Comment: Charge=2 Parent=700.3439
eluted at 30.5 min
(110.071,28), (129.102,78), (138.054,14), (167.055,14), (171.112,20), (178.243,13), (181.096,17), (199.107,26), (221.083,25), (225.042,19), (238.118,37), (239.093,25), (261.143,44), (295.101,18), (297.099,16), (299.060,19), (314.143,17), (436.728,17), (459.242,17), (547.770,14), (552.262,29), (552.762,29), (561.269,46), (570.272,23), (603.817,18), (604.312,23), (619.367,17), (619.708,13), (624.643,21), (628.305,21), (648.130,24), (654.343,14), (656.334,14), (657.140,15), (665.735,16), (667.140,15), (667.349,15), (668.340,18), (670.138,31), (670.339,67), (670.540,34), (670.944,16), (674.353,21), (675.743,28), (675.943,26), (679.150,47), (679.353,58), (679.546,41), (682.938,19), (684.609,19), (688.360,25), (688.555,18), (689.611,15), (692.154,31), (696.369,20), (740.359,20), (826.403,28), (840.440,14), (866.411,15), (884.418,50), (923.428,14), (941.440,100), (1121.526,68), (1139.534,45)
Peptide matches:
* GAQGPKGGSGSGPTIE (0.90)
Mods: none | Chemical formula: C57H94N18O23 | Bonds covered: 5 of 15 | From protein: Heat shock 70 kDa protein 1A (HSPA1A, P0DMV8) | Protein positions: 623-638 | Measured neutral mass: 1398.673 Da | Residues whose order the peaks leave open: G1-G4, P5-S9, G10-S11, P13-T14, I15-E16
What each peak is:
- 941.440: b12
- 1121.526: b14-H2O
- 884.418: b11
- 561.269: b14-H2O^2
- 1139.534: b14
- 261.143: y2
- 570.272: b14^2
- 740.359: b9
- 314.143: b4
- 459.242: y4
- 866.411: b11-H2O
- 923.428: b12-H2O

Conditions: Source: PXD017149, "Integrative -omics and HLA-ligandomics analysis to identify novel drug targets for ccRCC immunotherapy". This sample is of Homo sapiens origin. Recorded for this sample: material: tumor tissue; clinical group: clear cell renal cell carcinoma; extract: HLA class II peptides (Tü39 and L243 immunoprecipitation). Enzyme field: none; sample not digested. Fragmentation was carried out by HCD, with LTQ Orbitrap as the instrument.